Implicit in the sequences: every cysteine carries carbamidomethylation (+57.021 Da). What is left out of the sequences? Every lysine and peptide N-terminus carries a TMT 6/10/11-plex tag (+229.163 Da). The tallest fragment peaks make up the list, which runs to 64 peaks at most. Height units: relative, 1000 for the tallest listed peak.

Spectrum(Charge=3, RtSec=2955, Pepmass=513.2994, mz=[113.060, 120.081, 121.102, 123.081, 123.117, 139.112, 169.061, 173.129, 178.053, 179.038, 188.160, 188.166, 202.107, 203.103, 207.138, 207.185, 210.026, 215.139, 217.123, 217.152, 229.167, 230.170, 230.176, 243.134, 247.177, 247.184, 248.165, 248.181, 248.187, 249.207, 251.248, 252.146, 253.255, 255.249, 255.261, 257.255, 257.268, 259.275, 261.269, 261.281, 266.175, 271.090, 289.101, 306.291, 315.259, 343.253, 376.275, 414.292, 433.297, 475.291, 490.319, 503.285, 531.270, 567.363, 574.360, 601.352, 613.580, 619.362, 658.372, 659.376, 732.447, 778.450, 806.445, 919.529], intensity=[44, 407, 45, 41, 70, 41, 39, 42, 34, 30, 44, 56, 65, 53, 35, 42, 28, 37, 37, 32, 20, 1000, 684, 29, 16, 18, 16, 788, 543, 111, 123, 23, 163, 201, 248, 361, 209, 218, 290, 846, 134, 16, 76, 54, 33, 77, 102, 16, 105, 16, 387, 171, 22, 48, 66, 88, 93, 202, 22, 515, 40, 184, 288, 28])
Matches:
- ICVGFLEGGK [99%]
Modified residues: only the fixed ones; Theoretical neutral mass: 1536.8740 Da; Intensity explained: 38%; Bond coverage: 8 of 9; Neutral mass: 1536.876 Da; Termini: one end was not made by the enzyme; Order not fixed by the main ion series: V3-G4
Fragment assignments:
376.275: y1
433.297: y2
217.152: y2(2+)
490.319: y3
619.362: y4
732.447: y5
343.253: b1
503.285: b2
659.376: b4
806.445: b5
919.529: b6
601.352: y4-18
315.259: a1
475.291: a2
574.360: a3
778.450: a5
120.081: immonium F
230.170: whole tag

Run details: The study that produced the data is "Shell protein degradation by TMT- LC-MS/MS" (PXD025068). Organism(s): Spondylus gaederopus. Proteins were digested with trypsin. Instrument: Q Exactive HF.